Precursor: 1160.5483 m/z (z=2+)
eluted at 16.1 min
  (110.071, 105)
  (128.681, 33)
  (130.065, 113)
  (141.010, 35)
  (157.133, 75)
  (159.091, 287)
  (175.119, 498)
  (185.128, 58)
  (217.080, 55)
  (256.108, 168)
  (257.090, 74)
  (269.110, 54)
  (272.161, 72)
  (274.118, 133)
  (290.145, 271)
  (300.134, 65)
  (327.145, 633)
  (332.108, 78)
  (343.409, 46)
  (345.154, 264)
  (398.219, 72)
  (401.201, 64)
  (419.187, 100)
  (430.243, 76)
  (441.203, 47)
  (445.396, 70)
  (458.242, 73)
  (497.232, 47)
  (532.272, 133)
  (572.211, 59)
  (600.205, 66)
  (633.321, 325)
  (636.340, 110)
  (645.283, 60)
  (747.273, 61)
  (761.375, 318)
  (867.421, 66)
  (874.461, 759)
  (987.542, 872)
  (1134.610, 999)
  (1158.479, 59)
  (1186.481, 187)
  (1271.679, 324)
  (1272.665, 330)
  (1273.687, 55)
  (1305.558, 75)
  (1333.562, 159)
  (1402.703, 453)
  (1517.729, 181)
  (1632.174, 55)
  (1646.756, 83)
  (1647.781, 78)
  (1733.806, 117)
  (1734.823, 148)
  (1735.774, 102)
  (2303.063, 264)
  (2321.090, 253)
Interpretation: WSALESEDMHFILQTLEDR (99%)
Precursor mass error: -0.9 ppm | Bond coverage: 17 of 18 | Observed mass: 2319.082 Da | Stretches of unproven order: W1-S2
Assigned peaks: [(110.071, "Imm-H"), (157.133, "internal AL-CO"), (159.091, "Imm-W"), (175.119, "y1"), (185.128, "internal AL"), (217.080, "internal ES"), (256.108, "b2-H2O"), (272.161, "internal SAL"), (274.118, "b2"), (290.145, "y2"), (327.145, "b3-H2O"), (332.108, "internal SED"), (345.154, "b3"), (398.219, "internal HFI"), (401.201, "internal SALE"), (419.187, "y3"), (430.243, "a4"), (458.242, "b4"), (532.272, "y4"), (633.321, "y5"), (636.340, "y10²⁺"), (761.375, "y6"), (867.421, "y14²⁺"), (874.461, "y7"), (987.542, "y8"), (1134.610, "y9"), (1158.479, "a10"), (1186.481, "b10"), (1271.679, "y10"), (1305.558, "a11"), (1333.562, "b11"), (1402.703, "y11"), (1517.729, "y12"), (1646.756, "y13"), (1733.806, "y14"), (1734.823, "y14 iso1")]

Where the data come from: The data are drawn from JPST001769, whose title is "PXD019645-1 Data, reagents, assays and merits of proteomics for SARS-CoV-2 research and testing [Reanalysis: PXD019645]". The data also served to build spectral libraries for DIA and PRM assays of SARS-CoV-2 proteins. The protease used was trypsin. Which instrument? Orbitrap Fusion Lumos.